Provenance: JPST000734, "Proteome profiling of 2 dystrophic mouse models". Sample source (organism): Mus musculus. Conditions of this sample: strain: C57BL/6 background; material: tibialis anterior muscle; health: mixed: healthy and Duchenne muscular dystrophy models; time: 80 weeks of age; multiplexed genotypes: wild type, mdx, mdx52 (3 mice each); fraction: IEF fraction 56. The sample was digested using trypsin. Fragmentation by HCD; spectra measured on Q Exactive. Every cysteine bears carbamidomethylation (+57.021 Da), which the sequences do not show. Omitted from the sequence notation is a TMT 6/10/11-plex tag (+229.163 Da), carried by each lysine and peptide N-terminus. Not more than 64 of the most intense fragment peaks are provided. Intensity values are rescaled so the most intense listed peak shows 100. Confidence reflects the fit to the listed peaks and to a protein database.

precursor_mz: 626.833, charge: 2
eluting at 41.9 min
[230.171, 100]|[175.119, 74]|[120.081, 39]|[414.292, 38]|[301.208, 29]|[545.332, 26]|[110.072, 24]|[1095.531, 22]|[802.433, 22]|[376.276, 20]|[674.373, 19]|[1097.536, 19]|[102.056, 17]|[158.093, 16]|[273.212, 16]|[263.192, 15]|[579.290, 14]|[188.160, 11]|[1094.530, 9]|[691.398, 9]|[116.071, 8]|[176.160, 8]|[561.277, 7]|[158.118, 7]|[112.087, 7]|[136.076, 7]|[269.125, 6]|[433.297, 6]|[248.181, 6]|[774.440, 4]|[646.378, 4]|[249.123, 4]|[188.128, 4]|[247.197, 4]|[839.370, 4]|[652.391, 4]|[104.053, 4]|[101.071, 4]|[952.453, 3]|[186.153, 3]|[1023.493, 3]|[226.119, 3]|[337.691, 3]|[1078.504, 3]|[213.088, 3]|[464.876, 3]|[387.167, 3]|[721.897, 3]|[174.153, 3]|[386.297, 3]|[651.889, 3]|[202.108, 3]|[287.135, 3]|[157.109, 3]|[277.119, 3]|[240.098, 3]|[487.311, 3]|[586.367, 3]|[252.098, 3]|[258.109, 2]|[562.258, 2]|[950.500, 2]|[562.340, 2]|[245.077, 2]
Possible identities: {"ALMEQFER": "confident, 99%"}
Modifications: only the fixed ones; Formula: C52[13C]4H90N13[15N]O16S; Bond coverage: 6 of 7
Interpreted peaks:
  175.119 y1
  579.290 y4
  839.370 y6
  952.453 y7
  301.208 b1
  414.292 b2
  545.332 b3
  674.373 b4
  802.433 b5
  157.109 y1-H2O
  158.093 y1-NH3
  287.135 y2-NH3
  561.277 y4-H2O
  562.258 y4-NH3
  273.212 a1
  386.297 a2
  646.378 a4
  774.440 a5
  240.098 EQ-H2O internal
  249.123 FE-CO internal
  258.109 EQ internal
  277.119 FE internal
  101.071 immonium Q
  102.056 immonium E
  104.053 immonium M
  112.087 immonium R-NH3
  120.081 immonium F
  230.171 intact tag